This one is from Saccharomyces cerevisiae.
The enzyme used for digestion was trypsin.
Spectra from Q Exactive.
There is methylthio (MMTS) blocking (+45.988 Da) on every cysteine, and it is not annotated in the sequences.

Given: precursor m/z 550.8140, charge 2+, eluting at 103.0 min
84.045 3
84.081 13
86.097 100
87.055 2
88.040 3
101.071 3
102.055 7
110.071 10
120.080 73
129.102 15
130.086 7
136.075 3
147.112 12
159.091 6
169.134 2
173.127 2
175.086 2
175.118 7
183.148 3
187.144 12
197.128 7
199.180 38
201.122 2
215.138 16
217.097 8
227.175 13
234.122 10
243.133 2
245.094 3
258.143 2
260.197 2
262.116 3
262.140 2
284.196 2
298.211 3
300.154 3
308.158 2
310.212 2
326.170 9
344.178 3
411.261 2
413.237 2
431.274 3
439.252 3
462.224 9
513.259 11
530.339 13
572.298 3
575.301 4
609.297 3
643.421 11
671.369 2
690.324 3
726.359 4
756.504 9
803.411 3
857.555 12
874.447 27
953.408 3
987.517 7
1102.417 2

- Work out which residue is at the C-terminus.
  Lysine, i.e. K.

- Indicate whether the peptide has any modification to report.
  No modifications to list.

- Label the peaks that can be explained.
  84.045  imm. E-H2O
84.081  imm. K-NH3
86.097  imm. L/I
88.040  imm. D
102.055  imm. E
129.102  y1-H2O
130.086  y1-NH3
147.112  y1
199.180  a2
227.175  b2
262.140  y2
298.211  b3
300.154  internal AID
413.237  internal LAID
462.224  y4
575.301  y5
690.324  y6
803.411  y7
874.447  y8
987.517  y9

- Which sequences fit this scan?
  ILAIDIAEDK
Match confidence: confident, 99%
Other candidates: n/a

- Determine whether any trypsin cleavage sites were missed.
  There are none.

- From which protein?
  Very-long-chain 3-oxoacyl-CoA reductase (IFA38, P38286), residues 116 to 125.

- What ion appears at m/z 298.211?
  That's b3 at m/z 298.211, in other words the first 3 residues (ILA), charge 1+.

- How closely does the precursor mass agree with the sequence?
  Referenced to the computed m/z of 550.8135, the error is +0.9 ppm.